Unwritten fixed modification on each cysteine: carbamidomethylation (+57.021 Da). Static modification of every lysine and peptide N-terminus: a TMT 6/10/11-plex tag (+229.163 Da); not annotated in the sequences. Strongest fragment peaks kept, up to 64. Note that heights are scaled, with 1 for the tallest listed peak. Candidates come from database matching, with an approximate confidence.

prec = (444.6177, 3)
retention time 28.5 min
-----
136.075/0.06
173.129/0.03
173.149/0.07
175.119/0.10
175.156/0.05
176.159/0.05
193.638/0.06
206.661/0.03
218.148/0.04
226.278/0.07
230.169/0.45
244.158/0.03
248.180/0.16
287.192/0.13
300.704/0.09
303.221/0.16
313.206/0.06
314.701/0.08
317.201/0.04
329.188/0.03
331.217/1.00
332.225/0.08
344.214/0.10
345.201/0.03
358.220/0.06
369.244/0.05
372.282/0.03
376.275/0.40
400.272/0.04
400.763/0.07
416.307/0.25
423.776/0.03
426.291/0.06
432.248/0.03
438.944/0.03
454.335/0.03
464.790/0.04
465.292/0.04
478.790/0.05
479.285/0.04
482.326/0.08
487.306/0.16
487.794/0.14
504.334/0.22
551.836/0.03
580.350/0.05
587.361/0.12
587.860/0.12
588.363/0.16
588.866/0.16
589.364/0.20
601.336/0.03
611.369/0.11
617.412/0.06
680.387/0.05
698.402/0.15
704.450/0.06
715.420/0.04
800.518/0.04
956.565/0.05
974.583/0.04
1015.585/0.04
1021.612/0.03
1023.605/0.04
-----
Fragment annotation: 376.275 -> y1+; 504.334 -> y2+; 617.412 -> y3+; 704.450 -> y4+; 193.638 -> b1++; 314.701 -> b3++; 715.420 -> b4+; 358.220 -> b4++; 956.565 -> b6+; 478.790 -> b6++; 487.306 -> y2-NH3+; 244.158 -> y2-NH3++; 300.704 -> y3-NH3++; 344.214 -> y4-NH3++; 464.790 -> y6-H2O++; 482.326 -> b2-NH3+; 611.369 -> b3-NH3+; 698.402 -> b4-NH3+; 438.944 -> parent-NH3+++; 230.169 -> intact tag; 465.292 -> y6-H2O++ M+1
Likeliest peptide: RIESLQK [99%]
Modified residues: only the fixed ones | Elemental formula: C53[13C]8H108N14[15N]2O16 | Error: -1.9 ppm | Intensity explained: 37% | Cleavages seen: 5 of 6 | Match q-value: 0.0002 | Order taken from the database: I2-E3

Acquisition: Taxon: Homo sapiens. The protease used was trypsin. These are HCD spectra acquired on Orbitrap Fusion.